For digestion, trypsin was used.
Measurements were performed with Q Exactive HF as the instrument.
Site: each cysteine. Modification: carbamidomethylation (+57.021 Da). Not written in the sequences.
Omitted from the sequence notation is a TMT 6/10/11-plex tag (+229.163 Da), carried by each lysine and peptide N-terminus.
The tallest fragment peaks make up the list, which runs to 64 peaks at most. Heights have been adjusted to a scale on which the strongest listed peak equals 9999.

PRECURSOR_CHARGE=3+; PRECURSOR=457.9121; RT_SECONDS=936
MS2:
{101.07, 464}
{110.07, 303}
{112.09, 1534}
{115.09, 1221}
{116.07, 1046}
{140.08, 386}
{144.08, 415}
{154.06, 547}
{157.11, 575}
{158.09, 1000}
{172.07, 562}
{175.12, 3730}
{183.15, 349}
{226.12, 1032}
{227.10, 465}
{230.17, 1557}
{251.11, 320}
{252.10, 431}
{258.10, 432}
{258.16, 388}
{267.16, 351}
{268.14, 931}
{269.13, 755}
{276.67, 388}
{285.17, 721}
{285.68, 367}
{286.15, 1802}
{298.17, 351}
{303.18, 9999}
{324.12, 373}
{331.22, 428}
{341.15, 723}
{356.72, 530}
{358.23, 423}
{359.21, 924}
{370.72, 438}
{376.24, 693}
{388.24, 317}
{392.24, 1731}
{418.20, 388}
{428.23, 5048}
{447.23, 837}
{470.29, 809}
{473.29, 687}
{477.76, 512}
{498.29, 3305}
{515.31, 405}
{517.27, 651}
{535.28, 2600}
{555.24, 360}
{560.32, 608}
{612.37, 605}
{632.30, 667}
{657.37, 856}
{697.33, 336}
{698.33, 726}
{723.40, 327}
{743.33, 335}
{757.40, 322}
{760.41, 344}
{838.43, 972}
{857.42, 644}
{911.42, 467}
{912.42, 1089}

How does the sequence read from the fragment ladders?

The precursor at m/z 457.9121 with charge 3+ has a neutral mass of 1370.714 Da.

y fragments, read from the C-terminus, starting with one water and one proton (19.018):
y1 175.12: +156.10 = R
y2 303.18: +128.06 = Q
y3 418.20: +115.02 = D
y4 517.27: +99.07 = V
y5 632.30: +115.03 = D
y7 857.42: +225.12 = a gap that fits P + Q (order open)
From the end of the y ladder to the whole peptide (MH+): 514.30 = a gap that fits E + R, or V + W, after taking off the terminal +229.16 (order open)

b ladder, read from the N-terminal end, beginning with a proton (1.007):
b1 359.21: +358.20 = E with the terminal +229.16
b3 612.37: +253.16 = a gap that fits P + R (order open)

Between the cleavages of b 359.21 and y 857.42, by the precursor mass: 156.10 = R
Between the cleavages of b 612.37 and y 857.42, by the precursor mass: 97.06 = P
Between the cleavages of b 612.37 and y 632.30, by the precursor mass: 128.06 = Q

So the match is ERPQDVDQR, and its mass works out to 1370.711 Da.

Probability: 99%
Annotated peaks:
101.07  immonium Q
112.09  immonium R-NH3
157.11  y1-H2O
158.09  y1-NH3
175.12  y1
226.12  internal PQ
230.17  whole tag
258.16  b2^2
285.17  y2-H2O
286.15  y2-NH3
298.17  b3-NH3^2
303.18  y2
331.22  a1
341.15  internal PQD
359.21  b1
370.72  b4^2
418.20  y3
428.23  b5^2
477.76  b6^2
498.29  b2-NH3
517.27  y4
535.28  b7^2
555.24  internal PQDVD
612.37  b3
632.30  y5
723.40  b4-NH3
743.33  y6-NH3
838.43  b5-NH3
857.42  y7